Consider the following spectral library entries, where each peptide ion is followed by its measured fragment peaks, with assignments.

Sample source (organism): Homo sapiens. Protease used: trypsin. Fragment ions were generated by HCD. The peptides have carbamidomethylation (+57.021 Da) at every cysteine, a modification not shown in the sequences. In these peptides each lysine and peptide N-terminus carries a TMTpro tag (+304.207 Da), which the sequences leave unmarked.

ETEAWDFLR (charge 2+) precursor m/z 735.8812
112.0870	4	immonium R-17
116.0706	4	?
120.0808	32	immonium F
145.6263	3	?
156.1129	5	?
158.0923	9	y1-17
159.0914	20	immonium W
175.1189	61	y1
230.1710	8	?
233.1647	7	?
233.1815	6	?
258.1237	4	?
261.1600	4	?
263.1030	3	?
271.1764	11	y2-17
285.0872	3	?
288.2031	7	y2
302.1134	7	?
302.1346	4	int. TEA
305.2148	4	cleaved tag
373.1508	7	int. AWD
406.2640	5	a1
418.2451	7	y3-17
420.2423	13	?
434.2581	13	b1
435.2711	97	y3
449.1811	4	int. WDF
506.2907	4	?
533.2706	6	y4-17
534.2855	42	?
535.3026	5	b2
550.2983	7	y4
577.3275	52	?
605.3223	100	?
636.3530	4	a3
664.3488	21	b3
707.3893	3	?
708.3683	21	?
719.3475	5	y5-17
807.4133	29	y6
907.4344	4	?
921.4647	5	b5
936.4562	6	y7
1036.4907	39	b6
1183.5587	6	b7
1238.5817	5	?
1241.5884	7	?
1266.5973	4	?
1291.5966	4	?
1292.5944	16	?
1296.6093	10	?
1297.6086	11	?
1298.6119	11	?
1308.6193	19	?
1309.6180	60	?
1310.6171	76	?
1313.6272	42	?
1314.6305	51	?
1315.6338	59	?
1337.6097	3	?
1338.6179	4	?
1339.6130	4	?
1341.6162	4	?
1343.6261	4	?
Match probability: 0.99

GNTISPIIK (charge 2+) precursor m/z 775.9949
183.1491	6	int. PI-28
211.1440	7	int. PI
230.1718	35	?
232.1785	8	?
233.1810	15	?
298.1758	9	int. ISP
305.2156	22	cleaved tag
362.2372	19	b1
388.2895	8	?
411.2605	4	int. ISPI
448.2864	7	a2
451.3216	100	y1
476.2806	32	b2
533.2997	9	?
545.3779	4	?
549.3329	28	a3
559.3173	10	b3-18
564.4055	67	y2
577.3278	92	b3
613.4038	7	?
614.4039	9	?
617.4142	5	?
618.4126	6	?
619.4236	6	?
624.3218	4	?
646.3862	10	?
662.4169	41	a4
672.4014	15	b4-18
673.3959	5	?
677.4891	9	y3
690.4120	94	b4
700.4360	4	?
701.4362	6	?
706.4520	4	?
733.4598	5	?
747.4319	4	?
749.4485	15	?
759.4331	27	b5-18
766.9878	6	precursor-18^2
767.4836	11	precursor-17^2
812.4985	8	?
843.5642	5	y5-18
856.4869	5	b6-18
861.5740	92	y5
874.4974	8	b6
959.5854	19	a7
974.6580	13	y6
987.5807	60	b7
1072.6689	7	a8
1075.7040	9	y7
1100.6643	36	b8
1189.7439	5	y8
1246.7704	9	?
1318.8074	5	?
1321.8129	8	?
1372.8240	7	?
1376.8375	5	?
1377.8424	7	?
1388.8536	15	?
1389.8447	41	?
1390.8419	54	?
1393.8506	33	?
1394.8542	38	?
1395.8567	42	?
Match probability: 0.99

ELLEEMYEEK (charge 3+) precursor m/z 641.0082
110.0714	15	?
119.0493	5	?
120.0809	14	?
136.0755	100	immonium Y
155.0813	3	?
167.0817	2	?
175.1191	6	?
185.0920	3	?
213.0868	3	?
230.1710	9	?
231.0976	3	int. EE-28
232.1784	2	?
233.1803	3	?
241.0820	10	int. EE-18
243.1338	3	int. LE
259.0926	11	int. EE
265.1184	10	int. YE-28
267.1164	10	int. MY-28
281.6801	2	y2-18^2
293.1130	8	int. YE
295.1115	2	int. MY
305.2152	13	cleaved tag
323.2274	3	?
388.2895	6	?
395.2382	3	?
406.2639	5	a1
418.3001	3	?
434.2581	21	b1
450.3167	3	?
451.3209	54	y1
502.3327	3	?
519.3486	4	a2
533.3319	3	?
538.3536	2	?
547.3417	45	b2
550.3900	5	?
552.3677	3	?
561.3318	4	?
562.3521	8	y2-18
575.3499	3	?
580.3629	43	y2
628.3412	2	?
632.4331	4	a3
646.3849	3	?
660.4258	47	b3
691.3958	10	y3-18
696.3935	3	?
707.4068	5	?
709.4053	30	y3
761.4745	5	a4
767.4321	3	?
773.4825	6	?
778.4434	13	?
788.4656	3	?
789.4680	52	b4
872.4693	16	y4
890.5149	10	a5
900.5062	2	b5-18
917.5090	2	?
918.5104	82	b5
1003.5142	4	y5
1021.5587	4	a6
1049.5497	17	b6
1055.5471	5	?
Match probability: 0.99

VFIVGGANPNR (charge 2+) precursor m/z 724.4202
110.0714	7	?
112.0871	5	immonium R-17
142.9684	4	?
143.0796	4	?
143.4139	3	?
143.5254	3	?
143.6370	3	?
158.0924	5	y1-17
175.1189	26	y1
212.1031	9	int. NP
229.1295	5	?
230.1720	10	?
233.1825	6	?
272.1355	9	y2-17
300.1305	3	int. GGAN
305.2157	19	cleaved tag
326.1827	4	?
352.1617	8	?
369.1882	33	y3-17
376.2896	23	a1
386.2148	18	y3
404.2849	39	b1
451.3215	3	?
466.2032	3	?
483.2305	15	y4-17
500.2562	5	y4
523.3574	4	a2
551.3531	30	b2
628.3144	6	y6
636.4427	5	a3
664.4372	28	b3
668.3113	6	y7-17
685.3369	22	y7
715.9089	3	precursor-17^2
763.5063	14	b4
767.3765	4	y8-17
784.4044	23	y8
820.5256	5	b5
877.5475	8	b6
897.4893	17	y9
948.5871	8	b7
1027.5275	3	y10-17
1044.5571	52	y10
1062.6294	9	b8
1143.6240	11	?
1215.6613	6	?
1216.6627	6	?
1218.6697	11	?
1268.6750	5	?
1269.6741	13	?
1272.6862	5	?
1273.6848	9	?
1274.6886	9	?
1275.6909	11	?
1285.7004	30	?
1286.6975	79	?
1287.6971	100	?
1290.7073	64	?
1291.7102	67	?
1292.7139	78	?
1314.7040	3	?
1315.6946	4	?
1316.6984	5	?
1319.7018	5	?
Match probability: 0.99

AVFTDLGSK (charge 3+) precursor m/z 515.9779
110.0716	3	?
120.0808	89	immonium F
136.0755	3	?
145.0607	3	int. GS
171.0765	3	?
171.1127	2	int. LG
189.0872	3	int. TD-28
199.0707	2	int. TD-18
201.1234	12	int. DL-28
217.0819	11	int. TD
228.0981	4	?
229.1182	3	int. DL
230.1716	7	?
231.1129	13	int. FT-18
232.1789	2	?
233.1807	4	?
249.1234	2	int. FT
260.6751	2	y2-18^2
269.6814	3	y2^2
284.1599	2	?
289.1857	7	y3-18^2
305.2155	9	cleaved tag
339.2201	3	?
344.2050	2	?
346.1399	5	int. FTD-18
348.2582	6	a1
353.2174	11	?
362.2232	2	?
364.1508	2	int. FTD
373.7236	2	?
374.7381	3	?
376.2530	43	b1
387.7233	2	?
388.2890	3	?
403.2823	4	?
410.7307	4	?
418.3006	4	?
447.3269	9	a2
451.3214	34	y1
474.3177	3	?
475.3214	100	b2
520.3442	2	y2-18
522.3575	3	?
533.3271	9	?
538.3536	32	y2
576.3676	2	?
577.3644	21	y3-18
594.3965	6	a3
595.3748	75	y3
604.3636	9	?
622.3898	42	b3
687.4001	4	?
690.4488	2	y4-18
705.4216	13	b4-18
708.4597	6	y4
723.4370	7	b4
766.4784	2	?
778.4256	5	?
792.4448	2	?
805.4807	2	y5-18
820.4529	5	b5-18
823.4877	3	y5
838.4643	82	b5
932.5018	6	?
Match probability: 0.99

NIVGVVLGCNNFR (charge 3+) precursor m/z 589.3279
110.0713	3	?
120.0807	6	immonium F
157.0969	3	int. VG
158.0920	3	y1-17
171.1130	1	int. LG
171.1492	2	?
175.1186	11	y1
183.1493	1	?
185.1646	5	int. IV-28
211.1443	1	?
213.1598	1	int. IV
217.1332	2	?
218.0591	3	int. GC
229.0932	2	int. NN
230.1717	2	?
256.1651	2	int. VGV
275.0807	2	int. CN
305.1607	2	y2-17
305.2143	3	cleaved tag
316.2089	9	?
322.1869	4	y2
332.1017	1	int. GCN
344.7193	8	?
389.1237	2	int. CNN
391.2643	2	a1
394.2534	1	?
402.1758	2	?
418.2575	1	?
419.2063	3	y3-17
419.2578	31	b1
436.2299	3	y3
446.1437	2	int. GCNN
451.3208	2	?
490.2952	3	?
502.3407	2	?
504.3471	12	a2
516.2195	1	?
531.3364	2	?
532.3414	52	b2
533.2463	3	y4-17
550.2708	7	y4
561.3612	2	?
593.2108	1	?
603.4142	2	a3
631.4095	19	b3
676.3149	2	?
678.3253	2	?
687.4286	4	?
688.4305	100	b4
693.2758	1	y5-17
710.3020	12	y5
732.2851	1	?
733.2709	2	?
750.2957	5	y6-17
759.5035	10	a5
767.3226	72	y6
786.4979	2	?
787.4987	42	b5
863.3823	3	y7-17
880.4064	42	y7
886.5671	10	b6
933.4988	2	?
979.4748	16	y8
1135.5641	10	y10
Match probability: 0.99